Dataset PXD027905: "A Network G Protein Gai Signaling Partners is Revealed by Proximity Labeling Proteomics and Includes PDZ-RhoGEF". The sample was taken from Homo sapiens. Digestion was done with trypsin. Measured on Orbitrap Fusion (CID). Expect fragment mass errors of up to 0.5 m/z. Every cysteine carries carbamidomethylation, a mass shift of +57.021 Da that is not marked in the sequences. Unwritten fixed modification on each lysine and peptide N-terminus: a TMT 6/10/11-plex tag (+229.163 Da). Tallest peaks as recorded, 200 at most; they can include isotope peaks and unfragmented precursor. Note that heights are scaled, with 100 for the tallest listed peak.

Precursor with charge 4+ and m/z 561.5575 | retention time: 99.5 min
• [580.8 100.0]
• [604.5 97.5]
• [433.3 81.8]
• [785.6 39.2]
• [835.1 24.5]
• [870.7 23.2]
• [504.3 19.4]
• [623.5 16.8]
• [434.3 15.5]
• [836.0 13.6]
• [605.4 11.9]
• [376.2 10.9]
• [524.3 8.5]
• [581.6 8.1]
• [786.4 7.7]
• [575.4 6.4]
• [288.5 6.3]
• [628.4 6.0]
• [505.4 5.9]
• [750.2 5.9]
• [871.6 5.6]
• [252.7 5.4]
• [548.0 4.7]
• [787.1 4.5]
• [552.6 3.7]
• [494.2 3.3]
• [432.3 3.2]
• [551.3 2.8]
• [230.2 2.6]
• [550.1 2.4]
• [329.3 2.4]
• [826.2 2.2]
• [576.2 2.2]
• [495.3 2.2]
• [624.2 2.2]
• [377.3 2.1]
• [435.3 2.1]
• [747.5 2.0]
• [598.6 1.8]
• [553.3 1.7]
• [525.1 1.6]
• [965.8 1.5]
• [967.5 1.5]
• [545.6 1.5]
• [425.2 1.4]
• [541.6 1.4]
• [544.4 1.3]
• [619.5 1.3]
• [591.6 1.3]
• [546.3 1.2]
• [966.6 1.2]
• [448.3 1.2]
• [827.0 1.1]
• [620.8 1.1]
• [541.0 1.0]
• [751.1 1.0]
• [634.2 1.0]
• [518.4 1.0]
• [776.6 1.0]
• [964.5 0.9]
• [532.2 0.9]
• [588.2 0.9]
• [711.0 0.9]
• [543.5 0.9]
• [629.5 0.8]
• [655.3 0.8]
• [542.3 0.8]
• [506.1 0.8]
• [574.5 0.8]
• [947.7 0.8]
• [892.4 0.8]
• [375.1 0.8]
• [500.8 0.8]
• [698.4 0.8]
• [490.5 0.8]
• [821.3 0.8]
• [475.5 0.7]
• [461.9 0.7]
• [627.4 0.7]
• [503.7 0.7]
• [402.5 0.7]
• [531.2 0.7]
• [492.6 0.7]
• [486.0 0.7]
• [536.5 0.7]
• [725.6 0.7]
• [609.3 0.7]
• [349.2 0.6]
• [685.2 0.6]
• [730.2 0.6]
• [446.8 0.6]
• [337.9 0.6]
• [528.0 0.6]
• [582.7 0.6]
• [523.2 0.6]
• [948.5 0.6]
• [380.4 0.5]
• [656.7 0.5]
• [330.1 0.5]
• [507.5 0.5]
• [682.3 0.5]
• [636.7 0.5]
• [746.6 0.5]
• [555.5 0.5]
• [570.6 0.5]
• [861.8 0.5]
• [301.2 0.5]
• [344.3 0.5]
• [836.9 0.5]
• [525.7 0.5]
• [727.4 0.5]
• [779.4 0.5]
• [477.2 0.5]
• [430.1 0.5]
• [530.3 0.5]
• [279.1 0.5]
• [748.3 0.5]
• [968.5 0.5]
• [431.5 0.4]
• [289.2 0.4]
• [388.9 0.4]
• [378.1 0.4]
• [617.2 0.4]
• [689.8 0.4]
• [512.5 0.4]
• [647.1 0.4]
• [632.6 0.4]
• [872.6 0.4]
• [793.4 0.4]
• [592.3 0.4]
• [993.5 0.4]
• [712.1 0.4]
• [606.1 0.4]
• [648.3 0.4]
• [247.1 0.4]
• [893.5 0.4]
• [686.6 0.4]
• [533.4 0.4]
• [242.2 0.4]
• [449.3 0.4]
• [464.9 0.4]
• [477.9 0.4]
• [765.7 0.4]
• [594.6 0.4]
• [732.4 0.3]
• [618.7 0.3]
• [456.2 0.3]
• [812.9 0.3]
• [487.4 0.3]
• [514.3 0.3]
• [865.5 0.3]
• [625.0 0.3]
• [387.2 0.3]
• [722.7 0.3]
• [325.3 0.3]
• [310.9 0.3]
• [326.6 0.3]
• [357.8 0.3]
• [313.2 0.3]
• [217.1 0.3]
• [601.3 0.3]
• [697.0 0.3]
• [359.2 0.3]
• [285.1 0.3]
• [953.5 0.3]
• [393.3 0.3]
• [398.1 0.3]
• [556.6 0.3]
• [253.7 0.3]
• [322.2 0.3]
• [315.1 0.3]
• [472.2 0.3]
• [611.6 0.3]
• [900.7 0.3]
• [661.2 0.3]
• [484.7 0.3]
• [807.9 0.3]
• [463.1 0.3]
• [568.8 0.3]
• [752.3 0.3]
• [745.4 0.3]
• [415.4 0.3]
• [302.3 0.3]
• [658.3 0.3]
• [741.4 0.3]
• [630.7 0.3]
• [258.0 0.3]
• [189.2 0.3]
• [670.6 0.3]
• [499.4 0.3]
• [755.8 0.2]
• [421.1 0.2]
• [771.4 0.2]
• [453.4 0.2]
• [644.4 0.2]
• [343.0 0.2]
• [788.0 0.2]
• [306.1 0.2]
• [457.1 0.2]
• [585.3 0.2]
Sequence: ELFQTPGHTEEAVAAGK (prob. 0.99)
Molecular formula: C94[13C]8H161N23[15N]2O31; Theoretical neutral mass: 2242.1999 Da; Error: +0.4 ppm; Intensity explained: 38%; Bond coverage: 6 of 16; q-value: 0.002
Identified fragments: [(252.7, "y3^2"), (288.5, "y4^2"), (376.2, "y1"), (377.3, "y1 isotope"), (433.3, "y2"), (434.3, "y2 isotope"), (504.3, "y3"), (505.4, "y3 isotope"), (575.4, "y4"), (576.2, "y4 isotope"), (750.2, "b11^2"), (785.6, "b12^2"), (835.1, "b13^2"), (870.7, "b14^2")]